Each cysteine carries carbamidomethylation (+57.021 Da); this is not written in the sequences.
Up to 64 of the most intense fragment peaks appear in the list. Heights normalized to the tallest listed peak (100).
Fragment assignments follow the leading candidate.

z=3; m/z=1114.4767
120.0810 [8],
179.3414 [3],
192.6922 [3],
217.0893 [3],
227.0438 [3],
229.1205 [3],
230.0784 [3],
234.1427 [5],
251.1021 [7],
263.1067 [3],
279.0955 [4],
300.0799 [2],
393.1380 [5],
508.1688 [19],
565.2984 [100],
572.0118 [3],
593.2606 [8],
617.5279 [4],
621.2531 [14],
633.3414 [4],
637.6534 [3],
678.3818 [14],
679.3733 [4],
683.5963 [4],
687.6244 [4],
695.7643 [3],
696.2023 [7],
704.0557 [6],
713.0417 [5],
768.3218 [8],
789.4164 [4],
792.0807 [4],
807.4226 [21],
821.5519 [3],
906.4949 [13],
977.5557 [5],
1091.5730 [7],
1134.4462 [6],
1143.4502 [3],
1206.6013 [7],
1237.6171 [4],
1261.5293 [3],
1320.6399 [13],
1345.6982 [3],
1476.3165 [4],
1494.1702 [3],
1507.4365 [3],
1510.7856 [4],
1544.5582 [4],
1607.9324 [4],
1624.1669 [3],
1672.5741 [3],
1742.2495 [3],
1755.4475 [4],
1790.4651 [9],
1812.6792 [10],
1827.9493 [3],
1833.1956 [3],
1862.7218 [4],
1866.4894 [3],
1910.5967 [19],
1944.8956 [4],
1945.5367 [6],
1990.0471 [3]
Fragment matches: 234.1427 y2; 565.2984 y5; 678.3818 y6; 807.4226 y7; 906.4949 y8; 1091.5730 y10; 1206.6013 y11; 1320.6399 y12; 279.0955 b2; 393.1380 b3; 508.1688 b4; 621.2531 b5; 768.3218 b6; 789.4164 y7-H2O; 251.1021 a2; 593.2606 a5; 229.1205 int(DL); 230.0784 int(ND); 120.0810 imm. F
Putative peptide: DYNDLFDGDDM[+15.9949]SNAGDFLNDNAVEIPSFSK
Confidence: 90%
Elemental formula: C143H205N35O56S; Precursor mass error: +2.8 ppm; Bonds covered: 13 of 29; Protein: WD repeat and HMG-box DNA-binding protein 1 (WDHD1, O75717); Position in protein: 322-351; Taxon: Homo sapiens; Residues whose order the peaks leave open: D1-Y2, D7-L18, N21-A22, P26-F28, S29-K30

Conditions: Derived from Homo sapiens. The study compares tyrosine phosphorylation signaling triggered by the related cytokines IL-2 and IL-15 in leukemic CD4+ T-cells. Triple SILAC-labelled Kit225 cells were left unstimulated, or stimulated with IL-2 or IL-15 for 5 min, then combined 1:1:1. Phosphotyrosine proteins were immunoprecipitated and gel-fractionated, with or without TiO2 phosphopeptide enrichment, in two biological replicates. The sample: strain: Kit225; material: T-cells; silac mix: unstimulated (light), IL-2 5 min (medium), IL-15 5 min (heavy); method: triple SILAC, Q Exactive; extract: phosphotyrosine immunoprecipitation, TiO2 phosphopeptide enrichment. Proteolytic enzyme: trypsin. Which fragmentation method? HCD.